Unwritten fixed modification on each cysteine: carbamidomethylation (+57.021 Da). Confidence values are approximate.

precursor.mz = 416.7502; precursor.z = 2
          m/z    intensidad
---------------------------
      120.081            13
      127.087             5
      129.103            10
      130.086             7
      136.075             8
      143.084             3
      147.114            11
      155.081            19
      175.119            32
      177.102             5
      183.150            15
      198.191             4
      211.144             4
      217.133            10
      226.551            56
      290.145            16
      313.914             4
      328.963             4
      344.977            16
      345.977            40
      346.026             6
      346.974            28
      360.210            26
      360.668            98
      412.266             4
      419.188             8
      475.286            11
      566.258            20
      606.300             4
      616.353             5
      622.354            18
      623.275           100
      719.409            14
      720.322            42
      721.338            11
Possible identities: {"IPFTGAVK": "good"}
Modifications: none
Elemental formula: C40H65N9O10
Theoretical neutral mass: 831.4854 Da
Precursor error: +0.5 ppm
Intensity explained: 19%
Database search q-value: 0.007
Source protein: PITH domain-containing protein (FOMPIDRAFT_1062149, S8DVU1)
Precursor neutral mass: 831.486 Da
Assignments:
120.081,immonium F
129.103,y1-H2O
130.086,y1-NH3
147.114,y1
183.150,a2
211.144,b2
360.210,y7²⁺
475.286,y5
622.354,y6
719.409,y7

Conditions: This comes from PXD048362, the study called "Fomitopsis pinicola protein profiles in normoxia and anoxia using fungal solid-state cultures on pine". Source species: Fomitopsis pinicola. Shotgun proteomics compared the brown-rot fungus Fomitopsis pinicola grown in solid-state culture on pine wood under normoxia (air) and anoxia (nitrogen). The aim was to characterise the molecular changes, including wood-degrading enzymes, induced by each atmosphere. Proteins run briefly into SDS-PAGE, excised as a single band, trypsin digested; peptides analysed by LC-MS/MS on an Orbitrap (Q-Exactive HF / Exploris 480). Protease for the digest: trypsin. Mass spectrometer: Orbitrap Exploris 480.